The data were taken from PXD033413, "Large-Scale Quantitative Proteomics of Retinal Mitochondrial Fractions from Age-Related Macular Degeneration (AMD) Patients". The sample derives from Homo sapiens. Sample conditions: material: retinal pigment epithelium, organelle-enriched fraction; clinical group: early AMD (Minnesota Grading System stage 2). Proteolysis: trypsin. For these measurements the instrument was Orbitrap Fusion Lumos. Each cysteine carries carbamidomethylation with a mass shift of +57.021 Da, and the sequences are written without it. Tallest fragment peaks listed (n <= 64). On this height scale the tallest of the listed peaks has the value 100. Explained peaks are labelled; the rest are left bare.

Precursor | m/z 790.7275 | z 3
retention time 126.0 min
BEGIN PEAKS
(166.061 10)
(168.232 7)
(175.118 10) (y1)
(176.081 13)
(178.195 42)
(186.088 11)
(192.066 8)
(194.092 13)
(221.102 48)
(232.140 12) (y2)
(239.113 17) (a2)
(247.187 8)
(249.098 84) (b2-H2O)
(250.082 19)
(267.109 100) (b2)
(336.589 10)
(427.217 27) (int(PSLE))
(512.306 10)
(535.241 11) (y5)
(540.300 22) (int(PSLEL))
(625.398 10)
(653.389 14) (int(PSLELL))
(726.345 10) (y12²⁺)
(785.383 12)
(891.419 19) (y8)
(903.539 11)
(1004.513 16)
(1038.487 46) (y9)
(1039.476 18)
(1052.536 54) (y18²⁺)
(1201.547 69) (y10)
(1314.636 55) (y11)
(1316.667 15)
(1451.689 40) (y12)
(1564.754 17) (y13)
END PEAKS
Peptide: EHPSLELLHLYFNELSSEGR, 99%
Monoisotopic mass: 2369.1652 Da | Mass error: -1.9 ppm | Share of listed intensity explained: 68% | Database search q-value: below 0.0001